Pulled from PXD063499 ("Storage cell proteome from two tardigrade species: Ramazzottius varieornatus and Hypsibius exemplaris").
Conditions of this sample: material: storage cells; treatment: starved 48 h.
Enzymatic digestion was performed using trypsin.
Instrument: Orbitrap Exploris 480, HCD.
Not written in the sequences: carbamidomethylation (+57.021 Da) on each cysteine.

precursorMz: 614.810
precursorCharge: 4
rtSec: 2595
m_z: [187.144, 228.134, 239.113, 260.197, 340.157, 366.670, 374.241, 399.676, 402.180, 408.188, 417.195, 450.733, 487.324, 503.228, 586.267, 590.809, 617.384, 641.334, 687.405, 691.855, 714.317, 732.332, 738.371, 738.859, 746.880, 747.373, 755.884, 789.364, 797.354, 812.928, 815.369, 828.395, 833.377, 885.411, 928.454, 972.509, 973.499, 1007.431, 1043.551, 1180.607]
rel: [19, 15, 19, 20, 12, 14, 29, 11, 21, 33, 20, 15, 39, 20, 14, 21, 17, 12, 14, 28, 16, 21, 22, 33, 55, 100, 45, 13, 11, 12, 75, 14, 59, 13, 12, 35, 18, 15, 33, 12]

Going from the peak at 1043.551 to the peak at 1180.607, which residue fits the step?
A difference of 137.056 is observed; it matches histidine (H), residue mass 137.059.

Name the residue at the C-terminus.
The residue is lysine (K).

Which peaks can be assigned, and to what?
747.373 -> y14-17^2; 815.369 -> b7-18; 833.377 -> b7; 746.880 -> y14-18^2; 755.884 -> y14^2; 487.324 -> y4; 972.509 -> y9; 1043.551 -> y10; 408.188 -> b7-18^2; 374.241 -> y3; 691.855 -> y13^2; 402.180 -> b3; 732.332 -> b6; 590.809 -> y11^2; 503.228 -> b4; 417.195 -> b7^2; 260.197 -> y2; 239.113 -> internal-TH; 714.317 -> b6-18; 228.134 -> internal-LN; 586.267 -> b5-18; 828.395 -> b15^2; 687.405 -> y6; 366.670 -> b6^2; 885.411 -> b16^2; 928.454 -> b8-18; 641.334 -> y12^2; 1180.607 -> y11

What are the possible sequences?
  YTHTTQTIQTTHAGNNAELNLK (confidence 99%)

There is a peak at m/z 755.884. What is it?
You are looking at y14^2 at m/z 755.884, which corresponds to the last 14 residues (QTTHAGNNAELNLK), charge 2+.

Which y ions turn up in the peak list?
y2, y3, y4, y6, y9, y10, y11, y12, y13 and y14.

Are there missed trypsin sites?
Count: 0.